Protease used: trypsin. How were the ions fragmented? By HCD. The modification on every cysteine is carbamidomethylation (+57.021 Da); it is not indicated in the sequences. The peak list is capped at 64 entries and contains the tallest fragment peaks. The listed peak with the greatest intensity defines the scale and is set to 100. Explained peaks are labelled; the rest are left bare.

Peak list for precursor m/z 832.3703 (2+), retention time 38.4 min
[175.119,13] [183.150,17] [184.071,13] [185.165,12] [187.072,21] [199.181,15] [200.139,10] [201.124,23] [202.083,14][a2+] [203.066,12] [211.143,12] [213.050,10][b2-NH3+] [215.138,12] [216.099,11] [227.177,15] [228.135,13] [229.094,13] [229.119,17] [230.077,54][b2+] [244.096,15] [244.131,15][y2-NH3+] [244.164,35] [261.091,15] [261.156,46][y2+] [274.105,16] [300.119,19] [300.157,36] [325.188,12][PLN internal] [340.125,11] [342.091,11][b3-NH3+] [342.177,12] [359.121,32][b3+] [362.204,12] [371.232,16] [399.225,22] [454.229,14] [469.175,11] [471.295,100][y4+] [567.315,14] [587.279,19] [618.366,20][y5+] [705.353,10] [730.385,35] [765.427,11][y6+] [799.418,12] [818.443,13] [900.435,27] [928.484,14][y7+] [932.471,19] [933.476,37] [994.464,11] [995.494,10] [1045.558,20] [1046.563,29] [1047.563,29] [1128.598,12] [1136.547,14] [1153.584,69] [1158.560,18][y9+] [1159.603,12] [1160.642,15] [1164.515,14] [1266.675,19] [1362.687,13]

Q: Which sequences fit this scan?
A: NDEFDDYFFPLNK [99%]
Another precursor seems to contribute: EGLVIPLNEIYYNK, charge 2, m/z 832.95; its peaks: 187.07 b2+ | 300.16 b3+ | 399.23 b4+ | 587.28 y4+ | 1153.58 y9+ | 1266.68 y10+